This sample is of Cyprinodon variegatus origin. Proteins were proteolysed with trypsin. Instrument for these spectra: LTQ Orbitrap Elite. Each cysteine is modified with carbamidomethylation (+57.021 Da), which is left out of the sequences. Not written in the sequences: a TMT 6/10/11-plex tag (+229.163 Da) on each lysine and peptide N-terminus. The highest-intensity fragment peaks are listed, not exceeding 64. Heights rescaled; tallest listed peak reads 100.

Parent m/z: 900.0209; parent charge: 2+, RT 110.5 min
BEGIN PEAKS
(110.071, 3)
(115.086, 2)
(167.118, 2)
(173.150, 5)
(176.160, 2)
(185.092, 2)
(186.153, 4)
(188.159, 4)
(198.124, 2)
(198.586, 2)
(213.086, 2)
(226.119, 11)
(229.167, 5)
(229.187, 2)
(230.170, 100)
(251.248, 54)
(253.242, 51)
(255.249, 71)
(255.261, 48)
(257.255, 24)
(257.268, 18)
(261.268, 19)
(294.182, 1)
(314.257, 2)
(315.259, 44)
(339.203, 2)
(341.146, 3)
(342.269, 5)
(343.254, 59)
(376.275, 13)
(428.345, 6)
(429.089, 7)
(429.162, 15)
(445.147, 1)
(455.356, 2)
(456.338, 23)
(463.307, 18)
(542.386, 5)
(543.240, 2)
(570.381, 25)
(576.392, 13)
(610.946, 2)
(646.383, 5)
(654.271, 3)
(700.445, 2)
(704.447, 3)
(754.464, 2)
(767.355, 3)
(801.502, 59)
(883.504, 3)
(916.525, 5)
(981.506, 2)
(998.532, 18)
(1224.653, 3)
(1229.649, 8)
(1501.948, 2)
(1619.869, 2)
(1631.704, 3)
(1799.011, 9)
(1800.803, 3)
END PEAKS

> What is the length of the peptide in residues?
It contains 12 residues.

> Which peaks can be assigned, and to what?
376.275 -> y1 +K | 463.307 -> y2 +S | 576.392 -> y3 +L | 704.447 -> y4 +Q | 801.502 -> y5 +P | 916.525 -> y6 +D | 1229.649 -> y9 +PSE | 343.254 -> b1 +I | 456.338 -> b2 +I | 570.381 -> b3 +N | 754.464 -> b5 +PS | 883.504 -> b6 +E | 998.532 -> b7 +D | 981.506 -> b7-NH3 | 315.259 -> a1 | 428.345 -> a2 | 542.386 -> a3 | 339.203 -> PQL internal | 341.146 -> DPQ internal | 429.162 -> PSED internal | 654.271 -> PSEDPQ internal | 230.170 -> tag ion

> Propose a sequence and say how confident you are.
- IINPSEDPQLSK - firm